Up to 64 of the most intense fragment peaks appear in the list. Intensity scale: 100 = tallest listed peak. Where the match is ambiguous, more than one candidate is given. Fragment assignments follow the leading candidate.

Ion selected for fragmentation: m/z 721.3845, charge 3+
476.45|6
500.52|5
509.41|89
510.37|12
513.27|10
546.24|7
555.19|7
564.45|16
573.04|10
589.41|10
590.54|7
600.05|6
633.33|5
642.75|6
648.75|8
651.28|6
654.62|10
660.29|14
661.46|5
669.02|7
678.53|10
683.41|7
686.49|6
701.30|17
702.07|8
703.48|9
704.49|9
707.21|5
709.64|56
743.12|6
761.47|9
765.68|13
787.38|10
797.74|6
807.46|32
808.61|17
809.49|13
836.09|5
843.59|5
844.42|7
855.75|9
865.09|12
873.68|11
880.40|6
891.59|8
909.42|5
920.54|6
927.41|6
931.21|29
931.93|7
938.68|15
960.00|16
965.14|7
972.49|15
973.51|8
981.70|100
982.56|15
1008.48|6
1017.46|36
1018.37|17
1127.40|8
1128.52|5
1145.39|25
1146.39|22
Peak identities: 509.41 y9 2+ | 546.24 b5 | 573.04 b10 2+ | 589.41 y5 | 633.33 b6 | 660.29 y6 | 661.46 y6 isotope | 678.53 b12 2+ | 701.30 y12 2+ | 765.68 y13 2+ | 787.38 b14 2+ | 807.46 y7 | 808.61 y7 isotope | 873.68 y15 2+ | 920.54 y8 | 931.21 y16 2+ | 965.14 b17 2+ | 981.70 y17 2+ | 1008.48 b18 2+ | 1017.46 y9 | 1018.37 y9 isotope | 1127.40 b10-H2O | 1128.52 b10-H2O isotope | 1145.39 b10 | 1146.39 b10 isotope
Best hit: SLTDESKPWTPIFALLESK
Confidence in the match: 0.99
Modified residues: none | Chemical formula: C100H156N22O31 | Calculated mass: 2161.1307 Da | Explained intensity: 58% | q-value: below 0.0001 | Protein match: Receptor expression-enhancing protein (BEMITA_LOCUS8832, A0A9P0CC93) | Organism: Bemisia tabaci | Precursor neutral mass: 2161.132 Da | Order taken from the database: S1-L2, P8-T10, L15-E17

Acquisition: The sample is from Bemisia tabaci. Experimental condition: material: whole adult insects; medium: cotton seedlings. Digestion enzyme: trypsin. Instrument | LTQ Orbitrap Velos. Fragment masses are of low resolution, good to about 0.5 m/z.